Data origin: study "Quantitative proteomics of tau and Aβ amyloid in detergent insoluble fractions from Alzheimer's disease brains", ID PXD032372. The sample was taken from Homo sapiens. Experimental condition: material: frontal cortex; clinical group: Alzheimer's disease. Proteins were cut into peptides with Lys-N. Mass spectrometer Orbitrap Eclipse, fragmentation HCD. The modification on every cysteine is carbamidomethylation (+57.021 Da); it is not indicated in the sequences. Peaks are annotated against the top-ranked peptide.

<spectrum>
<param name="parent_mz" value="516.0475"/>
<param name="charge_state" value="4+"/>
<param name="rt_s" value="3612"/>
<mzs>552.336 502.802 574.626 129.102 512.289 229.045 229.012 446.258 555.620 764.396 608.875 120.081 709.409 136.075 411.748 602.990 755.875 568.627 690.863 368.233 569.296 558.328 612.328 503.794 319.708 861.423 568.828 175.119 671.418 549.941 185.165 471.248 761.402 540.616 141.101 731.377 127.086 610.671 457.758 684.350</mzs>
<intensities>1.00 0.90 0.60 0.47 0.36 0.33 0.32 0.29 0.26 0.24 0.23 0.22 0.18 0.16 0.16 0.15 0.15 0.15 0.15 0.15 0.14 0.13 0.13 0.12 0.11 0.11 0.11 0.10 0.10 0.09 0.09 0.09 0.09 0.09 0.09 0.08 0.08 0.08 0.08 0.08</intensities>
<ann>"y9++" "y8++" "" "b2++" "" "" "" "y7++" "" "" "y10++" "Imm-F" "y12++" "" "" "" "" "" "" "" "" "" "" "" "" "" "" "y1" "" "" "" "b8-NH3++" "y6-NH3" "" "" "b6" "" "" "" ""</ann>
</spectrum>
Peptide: KKCVQSNIVLLTQAFRR (high)
PTMs: only the fixed ones | Formula: C90H157N29O24S | Precursor mass error: -3.3 ppm | Matched intensity: 43% | Bond coverage: 8 of 16 | Protein's organism: Homo sapiens | Order not shown by the fragments: C3-Q5, L11-R16